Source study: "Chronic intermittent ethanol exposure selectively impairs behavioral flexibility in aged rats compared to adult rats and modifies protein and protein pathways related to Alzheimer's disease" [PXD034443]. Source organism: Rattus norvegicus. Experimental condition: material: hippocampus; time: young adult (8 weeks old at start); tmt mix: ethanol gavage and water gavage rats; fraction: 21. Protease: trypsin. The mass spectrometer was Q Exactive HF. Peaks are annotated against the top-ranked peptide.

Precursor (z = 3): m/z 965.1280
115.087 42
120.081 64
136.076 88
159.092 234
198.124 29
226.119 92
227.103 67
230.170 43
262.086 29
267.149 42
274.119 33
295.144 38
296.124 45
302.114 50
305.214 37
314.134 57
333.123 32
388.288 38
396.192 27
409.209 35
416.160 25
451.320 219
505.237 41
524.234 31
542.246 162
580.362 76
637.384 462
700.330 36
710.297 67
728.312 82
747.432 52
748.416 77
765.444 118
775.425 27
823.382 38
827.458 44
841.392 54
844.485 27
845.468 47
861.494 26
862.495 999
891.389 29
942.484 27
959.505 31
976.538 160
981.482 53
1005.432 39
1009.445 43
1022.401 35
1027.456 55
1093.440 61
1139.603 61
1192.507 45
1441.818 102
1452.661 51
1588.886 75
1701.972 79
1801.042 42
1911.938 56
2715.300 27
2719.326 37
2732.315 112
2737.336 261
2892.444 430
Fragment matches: 862.495 -> y5, 637.384 -> y3, 159.092 -> Imm-W, 451.320 -> y1, 542.246 -> int PESID, 976.538 -> y6, 765.444 -> y4, 226.119 -> int PQ, 136.076 -> Imm-Y, 728.312 -> b6, 748.416 -> y4-17, 580.362 -> y2, 227.103 -> int EP, 710.297 -> b6-18, 120.081 -> Imm-F, 1139.603 -> y7, 314.134 -> int PES, 1027.456 -> b9, 841.392 -> b7, 747.432 -> y4-18, 302.114 -> int DW, 845.468 -> y5-17, 296.124 -> int PES-18, 1009.445 -> b9-18, 267.149 -> a2, 295.144 -> b2, 823.382 -> b7-18, 305.214 -> cleaved tag, 274.119 -> int DW-28, 333.123 -> int C[Carbamidomethyl]TA, 959.505 -> y6-17, 198.124 -> int PQ-28, 262.086 -> int TC[Carbamidomethyl], 396.192 -> b3, 844.485 -> y5-18
Sequence: FFTC[Carbamidomethyl]TAIGEPESIDWYNPQGEK[TMTpro] (99%)
Modified residues: carbamidomethylation on C4 and a TMTpro tag on K22
Elemental formula: C125[13C]7H190N28[15N]2O41S
Calculated mass: 2892.3601 Da
Explained intensity: 66%
Bonds covered: 12 of 21
Organism: Rattus norvegicus
Order taken from the database: C4-A6, G8-E9, P10-W15